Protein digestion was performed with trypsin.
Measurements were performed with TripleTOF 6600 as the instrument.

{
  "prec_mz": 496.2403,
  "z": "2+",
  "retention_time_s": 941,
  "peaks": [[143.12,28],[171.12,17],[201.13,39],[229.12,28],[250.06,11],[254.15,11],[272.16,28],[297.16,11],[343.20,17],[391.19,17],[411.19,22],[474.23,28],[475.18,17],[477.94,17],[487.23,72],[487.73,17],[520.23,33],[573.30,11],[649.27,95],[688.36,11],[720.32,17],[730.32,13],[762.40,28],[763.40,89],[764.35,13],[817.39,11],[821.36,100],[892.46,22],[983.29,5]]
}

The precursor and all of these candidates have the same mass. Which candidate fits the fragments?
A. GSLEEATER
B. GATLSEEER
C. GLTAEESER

Candidate C.

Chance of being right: 99%
Assigned peaks: 143.12 -> a2, 171.12 -> b2, 254.15 -> b3-H2O, 272.16 -> b3, 391.19 -> y3, 411.19 -> y7++, 487.23 -> prec-H2O++, 487.73 -> prec-NH3++, 520.23 -> y4, 649.27 -> y5, 720.32 -> y6, 821.36 -> y7